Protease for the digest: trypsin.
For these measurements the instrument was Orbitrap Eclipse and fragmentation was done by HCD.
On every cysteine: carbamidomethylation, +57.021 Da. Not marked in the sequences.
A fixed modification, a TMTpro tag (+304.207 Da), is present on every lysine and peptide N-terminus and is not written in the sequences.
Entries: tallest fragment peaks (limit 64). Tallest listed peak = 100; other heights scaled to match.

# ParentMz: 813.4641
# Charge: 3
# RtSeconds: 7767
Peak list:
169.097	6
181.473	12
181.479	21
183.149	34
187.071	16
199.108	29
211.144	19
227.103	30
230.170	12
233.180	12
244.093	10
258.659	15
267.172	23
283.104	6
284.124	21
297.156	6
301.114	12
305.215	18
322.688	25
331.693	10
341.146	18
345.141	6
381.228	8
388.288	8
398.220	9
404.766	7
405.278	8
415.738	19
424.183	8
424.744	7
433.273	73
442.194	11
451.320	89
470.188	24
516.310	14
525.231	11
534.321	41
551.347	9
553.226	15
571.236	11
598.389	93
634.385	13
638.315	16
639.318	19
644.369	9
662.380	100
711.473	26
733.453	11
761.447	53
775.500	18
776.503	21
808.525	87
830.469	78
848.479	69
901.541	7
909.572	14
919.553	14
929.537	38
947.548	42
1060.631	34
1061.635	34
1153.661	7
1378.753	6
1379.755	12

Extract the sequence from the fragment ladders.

Converting the precursor at m/z 813.4641 (3+) to neutral mass gives 2437.370 Da.

From a start of water plus a proton (19.018), the y ions read from the C-terminal end:
y1 451.320: +432.302 = K(+304.21)
y2 598.389: +147.069 = F
y3 711.473: +113.084 = L/I
y4 808.525: +97.052 = P
y5 909.572: +101.047 = T
y(n) 1378.753: +469.181 = a gap, left open
Remainder from the last y ion to MH+: 1059.62 = a gap, left open

Stepping through the b ions from the N-terminus, beginning from a proton (1.007):
b1 433.273: +432.266 = Q with the terminal +304.21
b2 534.321: +101.048 = T
b3 662.380: +128.059 = Q
b4 761.447: +99.067 = V
b5 848.479: +87.032 = S
b6 947.548: +99.069 = V
b7 1060.631: +113.083 = L/I

Result: QTQVSVL[gap 469.181]TPLFK, incomplete where a mass is shown. Read L as L or I.

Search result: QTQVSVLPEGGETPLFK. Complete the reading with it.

469.181: PEGGE, 469.181 by calculation
The peptide's calculated mass is 2437.371 Da.

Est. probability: 0.99
Ion assignments: 183.149 LP-CO internal, 187.071 EG internal, 199.108 TP internal, 211.144 LP internal, 227.103 PE internal, 244.093 EGG internal, 284.124 PEG internal, 305.215 tag ion, 341.146 PEGG internal, 345.141 GGET internal, 404.766 y4++, 405.278 a1, 433.273 b1, 451.320 y1, 470.188 PEGGE internal, 516.310 b2-H2O, 534.321 b2, 571.236 PEGGET internal, 598.389 y2, 634.385 a3, 644.369 b3-H2O, 662.380 b3, 711.473 y3, 733.453 a4, 761.447 b4, 808.525 y4, 830.469 b5-H2O, 848.479 b5, 909.572 y5, 919.553 a6, 929.537 b6-H2O, 947.548 b6, 1060.631 b7, 1061.635 b7 isotope, 1378.753 y10